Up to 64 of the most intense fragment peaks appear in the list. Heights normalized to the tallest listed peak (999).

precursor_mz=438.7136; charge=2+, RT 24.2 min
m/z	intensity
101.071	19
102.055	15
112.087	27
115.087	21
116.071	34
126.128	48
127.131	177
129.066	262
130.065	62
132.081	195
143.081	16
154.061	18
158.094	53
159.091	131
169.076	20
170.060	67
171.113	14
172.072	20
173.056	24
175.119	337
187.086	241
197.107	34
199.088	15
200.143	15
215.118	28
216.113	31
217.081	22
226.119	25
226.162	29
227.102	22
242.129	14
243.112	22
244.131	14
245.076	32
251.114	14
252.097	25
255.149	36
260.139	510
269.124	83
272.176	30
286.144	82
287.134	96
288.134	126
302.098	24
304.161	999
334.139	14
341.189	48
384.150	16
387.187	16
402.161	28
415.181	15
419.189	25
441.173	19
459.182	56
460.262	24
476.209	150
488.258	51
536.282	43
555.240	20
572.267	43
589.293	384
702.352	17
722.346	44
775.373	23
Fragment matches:
ion	m/z
E immonium	102.055
R-NH3 immonium	112.087
y1-NH3	158.094
W immonium	159.091
internal LG	171.113
internal GD	173.056
y1	175.119
internal DE-CO	217.081
internal DE	245.076
a2	260.139
y5-H2O 2+	286.144
y2-NH3	287.134
b2	288.134
internal GDE	302.098
y2	304.161
y3-NH3	402.161
internal LGDE	415.181
y3	419.189
y4-NH3	459.182
y4	476.209
y5-NH3	572.267
y5	589.293
y6	775.373
Proposed sequence: TWLGDER (confident, 99%)
Calculated mass: 875.4137 Da
Backbone bonds with an ion: 6 of 6
Organism: Actinosynnema pretiosum
Stretches of unproven order: none

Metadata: The sample derives from Actinosynnema pretiosum. The study asks which proteins of the ansamitocin P-3 (AP-3) producer Actinosynnema pretiosum bind its own product. Cell lysates were photo-crosslinked with an AP-3-derived diazirine-alkyne probe (QG-YNE) or a control probe lacking AP-3 (dead-YNE), enriched on streptavidin, and compared by TMT 2-plex in three assays with different UV exposure times. Sample conditions: strain: ATCC 31280; material: mycelium cell lysate; genotype: wild type; extract: photoaffinity probe pull-down, streptavidin enrichment; tmt mix: dead-YNE control probe (126) and QG-YNE AP-3 probe (127). enzyme=trypsin. For these measurements the instrument was Orbitrap Fusion Lumos and fragmentation was done by HCD.